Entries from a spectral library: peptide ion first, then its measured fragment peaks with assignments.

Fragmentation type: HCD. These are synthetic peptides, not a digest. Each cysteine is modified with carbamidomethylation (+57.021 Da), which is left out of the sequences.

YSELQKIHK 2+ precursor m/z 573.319
110.071	8	imm. H
129.102	19	y_1-H2O
130.086	14	y_1-NH3
136.076	100	imm. Y
147.113	28	y_1
178.086	8	?
217.082	10	int SE
223.108	46	a_2
233.092	23	b_2-H2O
251.103	31	b_2
251.148	7	int IH
266.161	23	y_2-H2O
284.171	42	y_2
362.135	34	b_3-H2O
379.244	9	y_3-H2O
380.145	23	b_3
383.750	9	y_6 2+
397.255	18	y_3
439.266	19	y_7-H2O 2+
448.272	16	y_7 2+
482.783	16	y_8-H2O 2+
491.788	61	y_8 2+
493.229	8	b_4
509.272	10	?
525.352	22	y_4
564.314	32	parent-H2O 2+
612.369	7	?
635.399	12	?
636.386	12	y_5-NH3
653.409	29	y_5
699.404	11	?
766.494	37	y_6
836.461	7	?
844.458	9	b_7-H2O
862.467	18	b_7
877.525	9	y_7-H2O
895.536	31	y_7
982.567	34	y_8
999.526	12	b_8
1017.536	10	?
Confidence: 0.99

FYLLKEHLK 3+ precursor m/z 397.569
110.071	4	imm. H
119.049	2	?
120.081	100	imm. F
129.102	16	y_1-H2O
130.087	6	y_1-NH3
136.076	63	imm. Y
147.113	7	y_1
199.181	9	?
221.104	2	?
223.156	5	int HL-CO
240.135	2	?
242.186	3	y_2-H2O
249.099	6	int EH-H2O
249.160	19	int YL-CO
251.150	12	int HL
260.197	5	y_2
267.109	11	int EH
269.161	3	?
277.155	5	int YL
283.144	16	a_2
311.139	3	b_2
327.700	2	y_5 2+
362.181	2	int EHL-H2O
371.229	2	int LKE
377.193	2	int KEH-H2O
380.193	8	int EHL
384.243	2	y_6 2+
395.204	4	int KEH
408.188	2	?
423.199	2	?
480.293	5	?
490.278	2	?
491.266	2	?
508.288	13	y_4-H2O
526.299	8	y_4
536.283	3	?
593.378	4	?
621.373	4	?
654.394	9	y_5
767.478	6	y_6
Confidence: 0.99